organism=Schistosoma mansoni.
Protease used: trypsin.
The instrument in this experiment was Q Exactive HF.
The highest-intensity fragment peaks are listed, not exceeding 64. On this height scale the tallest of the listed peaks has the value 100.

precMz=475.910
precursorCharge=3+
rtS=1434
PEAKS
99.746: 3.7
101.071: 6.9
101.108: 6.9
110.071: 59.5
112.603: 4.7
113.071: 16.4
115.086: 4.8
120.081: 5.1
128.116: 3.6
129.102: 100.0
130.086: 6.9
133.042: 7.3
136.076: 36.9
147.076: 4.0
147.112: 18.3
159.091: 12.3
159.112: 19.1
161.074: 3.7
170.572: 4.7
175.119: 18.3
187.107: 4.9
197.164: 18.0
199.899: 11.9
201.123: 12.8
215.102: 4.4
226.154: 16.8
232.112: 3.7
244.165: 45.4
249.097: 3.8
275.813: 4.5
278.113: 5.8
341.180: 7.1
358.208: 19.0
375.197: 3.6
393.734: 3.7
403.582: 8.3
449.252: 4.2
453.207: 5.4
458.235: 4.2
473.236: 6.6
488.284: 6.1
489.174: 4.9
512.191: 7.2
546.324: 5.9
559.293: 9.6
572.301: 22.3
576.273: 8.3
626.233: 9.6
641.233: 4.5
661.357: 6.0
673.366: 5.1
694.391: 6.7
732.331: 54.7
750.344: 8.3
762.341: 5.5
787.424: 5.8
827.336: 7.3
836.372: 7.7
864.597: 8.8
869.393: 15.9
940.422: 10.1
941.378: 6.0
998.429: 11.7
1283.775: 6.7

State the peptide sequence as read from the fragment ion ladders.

A neutral mass of 1424.708 Da follows from the precursor at m/z 475.910 with charge 3+.

The y-ion series, read from the C-terminus, with a start of 19.018 (water plus a proton):
y1 147.112: +128.094 = K
y2 244.165: +97.053 = P
y3 358.208: +114.043 = N
y4 473.236: +115.028 = D
y5 572.301: +99.065 = V
y6 732.331: +160.030 = C(+57.02)
y7 869.393: +137.062 = H
y8 998.429: +129.036 = E
Delta (MH+ - last y): 427.29 = an open gap

Reading, N- to C-terminus: [gap 427.29]EHC[+57.0215]VDNPK (unresolved stretches are given as masses).

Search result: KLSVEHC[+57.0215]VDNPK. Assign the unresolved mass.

427.29 = KLSV (calculated 427.279)
The peptide's calculated mass is 1424.708 Da.

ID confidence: very high
Peaks accounted for: 101.108: a1 | 110.071: immonium H | 129.102: y1-H2O | 130.086: y1-NH3 | 133.042: immonium C(cam) | 147.112: y1 | 226.154: y2-H2O | 244.165: y2 | 341.180: y3-NH3 | 358.208: y3 | 453.207: internal-SVEH | 473.236: y4 | 489.174: internal-C[+57.0215]VDN | 512.191: internal-HC[+57.0215]VD | 572.301: y5 | 694.391: b6 | 732.331: y6 | 869.393: y7 | 998.429: y8